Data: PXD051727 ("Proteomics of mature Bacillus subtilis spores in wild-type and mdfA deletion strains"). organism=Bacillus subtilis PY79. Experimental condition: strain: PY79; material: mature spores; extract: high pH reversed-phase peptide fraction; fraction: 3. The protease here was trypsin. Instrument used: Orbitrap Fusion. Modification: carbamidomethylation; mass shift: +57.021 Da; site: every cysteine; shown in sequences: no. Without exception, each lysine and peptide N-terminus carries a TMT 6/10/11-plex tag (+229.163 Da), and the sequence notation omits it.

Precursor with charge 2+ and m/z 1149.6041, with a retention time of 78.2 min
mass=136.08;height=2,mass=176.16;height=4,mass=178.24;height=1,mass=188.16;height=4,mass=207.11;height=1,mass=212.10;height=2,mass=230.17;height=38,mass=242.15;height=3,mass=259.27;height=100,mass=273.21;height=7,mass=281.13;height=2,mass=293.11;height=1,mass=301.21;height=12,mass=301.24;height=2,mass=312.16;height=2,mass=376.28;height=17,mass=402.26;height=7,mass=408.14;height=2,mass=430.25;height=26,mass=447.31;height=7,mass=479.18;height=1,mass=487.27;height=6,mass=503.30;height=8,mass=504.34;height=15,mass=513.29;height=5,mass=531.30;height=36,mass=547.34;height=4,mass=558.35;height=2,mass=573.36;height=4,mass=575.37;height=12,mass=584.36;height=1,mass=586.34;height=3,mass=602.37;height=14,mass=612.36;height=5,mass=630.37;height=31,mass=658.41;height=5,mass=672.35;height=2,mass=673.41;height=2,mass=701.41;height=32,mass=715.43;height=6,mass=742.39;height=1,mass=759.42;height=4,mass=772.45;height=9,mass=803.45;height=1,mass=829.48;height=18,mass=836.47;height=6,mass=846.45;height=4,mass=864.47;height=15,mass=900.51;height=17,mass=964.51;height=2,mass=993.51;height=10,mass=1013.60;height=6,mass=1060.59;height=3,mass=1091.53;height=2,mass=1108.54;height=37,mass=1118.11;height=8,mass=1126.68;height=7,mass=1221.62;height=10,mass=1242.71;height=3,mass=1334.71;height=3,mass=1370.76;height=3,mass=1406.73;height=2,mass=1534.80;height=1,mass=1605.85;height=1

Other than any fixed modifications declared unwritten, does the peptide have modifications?
Yes, the peptide carries oxidation on M15.

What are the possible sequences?
AETVAYEDLLAGGGM(+15.99)AGAK
ID confidence: 0.99

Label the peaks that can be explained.
136.08 immonium Y
230.17 tag ion
242.15 int(LAG)
273.21 a1
293.11 int(YE)
301.21 b1
376.28 y1
402.26 a2
408.14 int(YED)
430.25 b2
447.31 y2
479.18 int(AYED)
503.30 a3
504.34 y3
513.29 b3-H2O
531.30 b3
558.35 y4-NH3
575.37 y4
602.37 a4
612.36 b4-H2O
630.37 b4
658.41 y5-CH4SO
673.41 a5
701.41 b5
715.43 y6-CH4SO
772.45 y7-CH4SO
829.48 y8-CH4SO
836.47 a6
846.45 b6-H2O
864.47 b6
900.51 y9-CH4SO
964.51 y9
993.51 b7
1013.60 y10-CH4SO
1108.54 b8
1126.68 y11-CH4SO
1221.62 b9
1334.71 b10
1370.76 y13-CH4SO

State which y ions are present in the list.
y1, y2, y3, y4 and y9.

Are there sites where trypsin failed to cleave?
It has none.

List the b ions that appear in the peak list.
b1, b2, b3, b4, b5, b6, b7, b8, b9 and b10.